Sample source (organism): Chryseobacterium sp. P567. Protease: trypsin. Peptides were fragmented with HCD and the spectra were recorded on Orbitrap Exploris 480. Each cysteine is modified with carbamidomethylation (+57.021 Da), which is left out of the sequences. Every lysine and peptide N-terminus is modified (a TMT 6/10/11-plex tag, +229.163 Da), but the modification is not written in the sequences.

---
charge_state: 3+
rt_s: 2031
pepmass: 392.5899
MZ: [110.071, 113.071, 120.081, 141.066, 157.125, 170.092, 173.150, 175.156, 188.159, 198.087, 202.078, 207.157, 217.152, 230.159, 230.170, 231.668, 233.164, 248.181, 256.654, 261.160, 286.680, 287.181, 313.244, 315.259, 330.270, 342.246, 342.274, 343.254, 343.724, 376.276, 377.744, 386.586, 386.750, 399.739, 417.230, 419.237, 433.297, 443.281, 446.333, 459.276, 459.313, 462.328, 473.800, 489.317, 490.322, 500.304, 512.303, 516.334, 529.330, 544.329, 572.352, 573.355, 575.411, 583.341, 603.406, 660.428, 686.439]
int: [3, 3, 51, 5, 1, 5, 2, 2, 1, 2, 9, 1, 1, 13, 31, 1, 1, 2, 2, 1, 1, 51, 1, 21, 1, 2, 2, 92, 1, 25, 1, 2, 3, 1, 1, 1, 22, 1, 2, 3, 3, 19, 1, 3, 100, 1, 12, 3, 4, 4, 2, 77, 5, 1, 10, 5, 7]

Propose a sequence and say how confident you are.
LFLGT[Dehydrated]GK
Confidence in the match: very likely
Alternative assignments: none

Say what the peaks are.
mz,ion
113.071,internal GT[Dehydrated]-CO
120.081,immonium F
141.066,internal GT[Dehydrated]
198.087,internal GT[Dehydrated]G
217.152,y2 2+
230.170,whole tag
233.164,internal FL-CO
261.160,internal FL
287.181,y4 2+
315.259,a1
343.254,b1
343.724,y5 2+
376.276,y1
386.586,p-H2O 3+
433.297,y2
462.328,a2
490.322,b2
516.334,y3
573.355,y4
575.411,a3
603.406,b3
660.428,b4
686.439,y5

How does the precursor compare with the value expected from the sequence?
Compared with the calculated m/z (392.5899), the error amounts to -0.1 ppm.

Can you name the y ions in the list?
y1, y2, y3, y4 and y5.

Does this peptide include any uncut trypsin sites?
Zero missed sites.

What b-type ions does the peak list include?
b1, b2, b3 and b4.